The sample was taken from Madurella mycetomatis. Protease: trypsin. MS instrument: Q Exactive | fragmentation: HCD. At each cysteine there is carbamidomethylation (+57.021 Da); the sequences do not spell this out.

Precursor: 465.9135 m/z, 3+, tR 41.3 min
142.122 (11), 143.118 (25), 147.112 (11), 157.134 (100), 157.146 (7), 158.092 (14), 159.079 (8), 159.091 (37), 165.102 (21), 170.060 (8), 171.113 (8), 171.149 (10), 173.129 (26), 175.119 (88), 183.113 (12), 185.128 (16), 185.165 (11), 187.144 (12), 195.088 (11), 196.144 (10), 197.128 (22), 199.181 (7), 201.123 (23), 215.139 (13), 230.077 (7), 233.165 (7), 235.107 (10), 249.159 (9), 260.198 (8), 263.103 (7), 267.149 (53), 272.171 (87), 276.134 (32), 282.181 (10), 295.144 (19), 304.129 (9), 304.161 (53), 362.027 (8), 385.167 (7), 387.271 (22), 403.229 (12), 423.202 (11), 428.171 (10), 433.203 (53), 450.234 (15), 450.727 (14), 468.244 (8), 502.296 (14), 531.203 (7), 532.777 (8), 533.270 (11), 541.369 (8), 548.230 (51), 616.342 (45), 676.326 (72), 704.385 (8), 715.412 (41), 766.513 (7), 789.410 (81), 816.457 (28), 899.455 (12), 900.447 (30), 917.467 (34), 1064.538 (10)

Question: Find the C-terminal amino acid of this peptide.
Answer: Residue: arginine (R).

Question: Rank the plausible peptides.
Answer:
1. AIFFQLKDEER, 0.99

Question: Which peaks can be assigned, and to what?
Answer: a2 = 157.134, y1 = 175.119, y6 = 789.410, y5 = 676.326, y3 = 433.203, y2 = 304.161, int. FF-CO = 267.149, y4 = 548.230, y7 = 917.467, int. FQ = 276.134, y7-NH3 = 900.447, int. FF = 295.144, b2 = 185.128, y7-H2O++ = 450.234, y7-NH3++ = 450.727, y1-NH3 = 158.092, y7-H2O = 899.455, int. FFQ = 423.202, y8 = 1064.538, y8++ = 532.777, y4-NH3 = 531.203

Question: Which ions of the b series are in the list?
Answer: b2.

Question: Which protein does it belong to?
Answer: Omega-hydroxypalmitate O-feruloyl transferase (MMYC01_204046, A0A175VTY6), residues 40 to 50.

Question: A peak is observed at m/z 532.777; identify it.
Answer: That peak, m/z 532.777, is y8++: the last 8 residues (FQLKDEER), charge 2+.

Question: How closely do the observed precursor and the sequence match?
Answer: -0.5 ppm, based on a calculated m/z of 465.9137.